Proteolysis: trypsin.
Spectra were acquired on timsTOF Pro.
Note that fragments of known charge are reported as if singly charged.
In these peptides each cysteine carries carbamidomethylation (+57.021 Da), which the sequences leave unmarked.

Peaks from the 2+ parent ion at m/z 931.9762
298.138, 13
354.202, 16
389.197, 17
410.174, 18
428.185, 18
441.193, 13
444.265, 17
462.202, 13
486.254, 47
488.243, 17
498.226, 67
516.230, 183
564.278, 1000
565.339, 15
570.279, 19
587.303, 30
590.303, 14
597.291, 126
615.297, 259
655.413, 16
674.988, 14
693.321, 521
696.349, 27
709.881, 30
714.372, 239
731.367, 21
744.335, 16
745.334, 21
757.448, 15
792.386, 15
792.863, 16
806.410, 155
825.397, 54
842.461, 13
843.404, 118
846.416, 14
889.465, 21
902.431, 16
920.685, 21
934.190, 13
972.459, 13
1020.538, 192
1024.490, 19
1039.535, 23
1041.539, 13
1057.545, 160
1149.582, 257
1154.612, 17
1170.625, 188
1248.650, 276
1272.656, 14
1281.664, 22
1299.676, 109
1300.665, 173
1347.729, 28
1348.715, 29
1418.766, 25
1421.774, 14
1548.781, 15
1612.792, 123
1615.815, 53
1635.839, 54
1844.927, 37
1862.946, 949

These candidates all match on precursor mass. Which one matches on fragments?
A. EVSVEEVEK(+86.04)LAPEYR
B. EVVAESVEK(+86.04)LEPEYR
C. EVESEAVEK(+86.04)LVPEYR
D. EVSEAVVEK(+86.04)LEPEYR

D, i.e. EVSEAVVEK(+86.04)LEPEYR. How many b and y ions does each candidate match? 2 for A, 12 for B, 5 for C and 16 for D.

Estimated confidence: strong, 90%
Fragment annotation: y4 564.278, precursor 1862.946, y5 693.321, y9 1248.650, b6 615.297, y8 1149.582, b7 714.372, y7 1020.538, b10 1170.625, b5 516.230, b9 1057.545, y6 806.410, b6-H2O 597.291, b8 843.404, b11 1299.676, b5-H2O 498.226, b8-H2O 825.397, a6 587.303, y11^2 709.881, y10 1347.729, b7-H2O 696.349, y11 1418.766, b9-H2O 1039.535, b11-H2O 1281.664, b3-H2O 298.138